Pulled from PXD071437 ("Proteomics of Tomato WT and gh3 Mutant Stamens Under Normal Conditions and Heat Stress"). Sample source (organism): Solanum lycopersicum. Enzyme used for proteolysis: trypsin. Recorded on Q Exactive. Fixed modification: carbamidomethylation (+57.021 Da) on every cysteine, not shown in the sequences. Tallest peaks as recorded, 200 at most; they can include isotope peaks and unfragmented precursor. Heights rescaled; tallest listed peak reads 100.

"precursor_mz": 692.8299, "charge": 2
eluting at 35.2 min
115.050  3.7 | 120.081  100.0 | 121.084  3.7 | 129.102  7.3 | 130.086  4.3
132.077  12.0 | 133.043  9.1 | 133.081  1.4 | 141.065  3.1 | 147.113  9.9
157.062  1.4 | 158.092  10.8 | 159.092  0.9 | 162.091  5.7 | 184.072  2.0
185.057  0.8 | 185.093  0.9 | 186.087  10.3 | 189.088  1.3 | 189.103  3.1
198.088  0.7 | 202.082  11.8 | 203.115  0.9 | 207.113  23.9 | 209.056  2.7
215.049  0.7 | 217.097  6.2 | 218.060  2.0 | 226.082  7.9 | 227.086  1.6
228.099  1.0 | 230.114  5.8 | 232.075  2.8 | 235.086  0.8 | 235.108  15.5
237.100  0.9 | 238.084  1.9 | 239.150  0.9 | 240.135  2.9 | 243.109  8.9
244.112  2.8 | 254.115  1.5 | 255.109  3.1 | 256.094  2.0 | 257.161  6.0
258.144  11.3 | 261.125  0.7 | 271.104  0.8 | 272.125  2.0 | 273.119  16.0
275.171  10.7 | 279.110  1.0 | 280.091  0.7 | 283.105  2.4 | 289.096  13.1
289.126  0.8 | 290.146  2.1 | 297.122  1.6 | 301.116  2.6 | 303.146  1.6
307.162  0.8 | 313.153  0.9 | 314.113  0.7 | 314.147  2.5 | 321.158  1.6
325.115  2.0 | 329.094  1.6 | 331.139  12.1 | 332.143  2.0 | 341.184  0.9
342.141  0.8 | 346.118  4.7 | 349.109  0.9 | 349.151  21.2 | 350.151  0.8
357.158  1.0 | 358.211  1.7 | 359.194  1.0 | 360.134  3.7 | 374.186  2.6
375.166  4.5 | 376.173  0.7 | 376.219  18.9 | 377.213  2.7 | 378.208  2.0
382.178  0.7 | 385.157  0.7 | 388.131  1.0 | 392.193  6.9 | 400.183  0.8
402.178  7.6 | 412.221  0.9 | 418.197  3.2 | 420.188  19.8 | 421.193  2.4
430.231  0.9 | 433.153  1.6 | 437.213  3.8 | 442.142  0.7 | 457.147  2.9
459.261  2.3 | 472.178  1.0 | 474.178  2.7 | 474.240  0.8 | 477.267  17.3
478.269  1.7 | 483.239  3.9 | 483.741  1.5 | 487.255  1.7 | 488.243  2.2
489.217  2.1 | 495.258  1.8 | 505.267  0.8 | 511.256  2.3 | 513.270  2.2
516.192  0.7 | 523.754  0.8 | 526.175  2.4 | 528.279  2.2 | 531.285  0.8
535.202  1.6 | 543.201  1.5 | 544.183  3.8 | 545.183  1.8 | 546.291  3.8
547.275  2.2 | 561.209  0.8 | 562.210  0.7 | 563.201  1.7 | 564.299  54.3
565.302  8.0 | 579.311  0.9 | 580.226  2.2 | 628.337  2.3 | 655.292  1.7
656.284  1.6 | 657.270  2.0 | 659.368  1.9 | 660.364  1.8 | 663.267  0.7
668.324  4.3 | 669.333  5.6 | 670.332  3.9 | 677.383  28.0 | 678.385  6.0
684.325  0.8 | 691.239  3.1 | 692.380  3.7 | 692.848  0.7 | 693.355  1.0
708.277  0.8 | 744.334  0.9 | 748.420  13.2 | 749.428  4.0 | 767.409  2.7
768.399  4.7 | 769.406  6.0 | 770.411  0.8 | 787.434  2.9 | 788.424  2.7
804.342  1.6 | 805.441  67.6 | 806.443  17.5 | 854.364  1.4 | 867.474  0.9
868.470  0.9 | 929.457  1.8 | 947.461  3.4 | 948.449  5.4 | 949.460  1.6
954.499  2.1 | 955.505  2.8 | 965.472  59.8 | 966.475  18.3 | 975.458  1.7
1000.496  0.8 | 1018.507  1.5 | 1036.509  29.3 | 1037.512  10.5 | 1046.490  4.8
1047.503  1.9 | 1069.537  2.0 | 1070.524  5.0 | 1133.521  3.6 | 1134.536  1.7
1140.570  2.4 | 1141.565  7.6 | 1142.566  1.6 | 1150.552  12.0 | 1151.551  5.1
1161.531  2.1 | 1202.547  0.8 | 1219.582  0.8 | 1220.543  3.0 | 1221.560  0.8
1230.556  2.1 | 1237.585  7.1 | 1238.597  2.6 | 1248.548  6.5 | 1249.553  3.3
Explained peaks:
m/z 147.113: y1 +K
m/z 275.171: y2 +Q
m/z 376.219: y3 +T
m/z 477.267: y4 +T
m/z 564.299: y5 +S
m/z 677.383: y6 +I
m/z 748.420: y7 +A
m/z 805.441: y8 +G
m/z 965.472: y9 +C
m/z 483.239: y9 2+
m/z 1036.509: y10 +A
m/z 1150.552: y11 +N
m/z 1237.585: y12 +S
m/z 235.108: b2 +FS
m/z 349.151: b3 +N
m/z 420.188: b4 +A
m/z 708.277: b7 +CGA
m/z 129.102: y1-H2O
m/z 130.086: y1-NH3
m/z 257.161: y2-H2O
m/z 258.144: y2-NH3
m/z 358.211: y3-H2O
m/z 359.194: y3-NH3
m/z 459.261: y4-H2O
m/z 546.291: y5-H2O
m/z 547.275: y5-NH3
m/z 659.368: y6-H2O
m/z 787.434: y8-H2O
m/z 947.461: y9-H2O
m/z 948.449: y9-NH3
m/z 1018.507: y10-H2O
m/z 1133.521: y11-NH3
m/z 1219.582: y12-H2O
m/z 217.097: b2-H2O
m/z 331.139: b3-H2O
m/z 402.178: b4-H2O
m/z 804.342: b8-NH3
m/z 1220.543: b12-H2O
m/z 207.113: a2
m/z 321.158: a3
m/z 392.193: a4
m/z 158.092: internal NA-CO
m/z 184.072: internal SN-H2O
m/z 186.087: internal NA
m/z 189.088: internal ST
m/z 202.082: internal SN
m/z 218.060: internal CG
m/z 230.114: internal TQ
m/z 232.075: internal AC
m/z 255.109: internal SNA-H2O
m/z 273.119: internal SNA
m/z 289.096: internal ACG
m/z 346.118: internal NAC
m/z 360.134: internal ACGA
m/z 433.153: internal SNAC
m/z 120.081: immonium F
m/z 133.043: immonium C(cam)
m/z 121.084: immonium F isotope
m/z 332.143: b3-H2O isotope
m/z 350.151: b3 isotope
m/z 421.193: b4 isotope
m/z 478.269: y4 isotope
m/z 483.741: y9 2+ isotope
m/z 565.302: y5 isotope
m/z 678.385: y6 isotope
m/z 749.428: y7 isotope
m/z 806.443: y8 isotope
m/z 949.460: y9-NH3 isotope
m/z 966.475: y9 isotope
m/z 1037.512: y10 isotope
m/z 1151.551: y11 isotope
m/z 1238.597: y12 isotope
Peptide: FSNACGAISTTQK (0.99)
Share of listed intensity explained: 74%; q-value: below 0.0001; Source protein: Fructokinase-2 (LOC101261091, A0A3Q7IVX9); Organism: Solanum lycopersicum; Observed mass: 1383.645 Da; Residues whose order the peaks leave open: none